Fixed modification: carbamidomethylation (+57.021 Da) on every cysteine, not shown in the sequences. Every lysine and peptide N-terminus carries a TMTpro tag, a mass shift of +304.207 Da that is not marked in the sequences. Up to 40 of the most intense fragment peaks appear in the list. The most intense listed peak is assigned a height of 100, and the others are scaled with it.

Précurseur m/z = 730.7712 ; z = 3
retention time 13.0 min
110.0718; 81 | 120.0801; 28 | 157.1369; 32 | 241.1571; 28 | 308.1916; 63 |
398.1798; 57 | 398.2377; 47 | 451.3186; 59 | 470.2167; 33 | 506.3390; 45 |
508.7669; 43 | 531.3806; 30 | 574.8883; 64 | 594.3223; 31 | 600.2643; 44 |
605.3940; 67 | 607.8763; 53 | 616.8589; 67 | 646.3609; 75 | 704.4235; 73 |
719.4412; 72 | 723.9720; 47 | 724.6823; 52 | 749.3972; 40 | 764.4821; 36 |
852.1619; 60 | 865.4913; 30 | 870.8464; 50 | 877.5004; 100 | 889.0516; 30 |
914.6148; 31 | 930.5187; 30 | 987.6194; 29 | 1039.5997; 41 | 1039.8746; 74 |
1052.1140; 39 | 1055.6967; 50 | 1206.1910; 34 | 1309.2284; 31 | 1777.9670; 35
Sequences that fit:
1) NLTALGLNLVASGGT[Dehydrated]AK | 0.40
Neutral mass: 2189.292 Da
Fragment annotation:
110.0718; 81 (unknown) | 120.0801; 28 (unknown) | 157.1369; 32 (unknown) | 241.1571; 28 (unknown) | 308.1916; 63 (unknown) |
398.1798; 57 (unknown) | 398.2377; 47 (internal-LGLN) | 451.3186; 59 (y1) | 470.2167; 33 (unknown) | 506.3390; 45 (unknown) |
508.7669; 43 (unknown) | 531.3806; 30 (unknown) | 574.8883; 64 (unknown) | 594.3223; 31 (unknown) | 600.2643; 44 (unknown) |
605.3940; 67 (y3) | 607.8763; 53 (unknown) | 616.8589; 67 (unknown) | 646.3609; 75 (unknown) | 704.4235; 73 (b4) |
719.4412; 72 (y5) | 723.9720; 47 (unknown) | 724.6823; 52 (unknown) | 749.3972; 40 (unknown) | 764.4821; 36 (unknown) |
852.1619; 60 (unknown) | 865.4913; 30 (unknown) | 870.8464; 50 (unknown) | 877.5004; 100 (y7) | 889.0516; 30 (unknown) |
914.6148; 31 (unknown) | 930.5187; 30 (unknown) | 987.6194; 29 (b7) | 1039.5997; 41 (unknown) | 1039.8746; 74 (unknown) |
1052.1140; 39 (unknown) | 1055.6967; 50 (unknown) | 1206.1910; 34 (unknown) | 1309.2284; 31 (unknown) | 1777.9670; 35 (unknown)

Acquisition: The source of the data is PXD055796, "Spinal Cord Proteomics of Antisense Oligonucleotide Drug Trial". Sample source (organism): Homo sapiens. The sample: run type: fraction series; material: spinal cord tissue; extract: high-pH reversed-phase peptide fraction; fraction: 43. The enzyme used for digestion was trypsin. Spectra were acquired by HCD fragmentation; the instrument was Orbitrap Astral.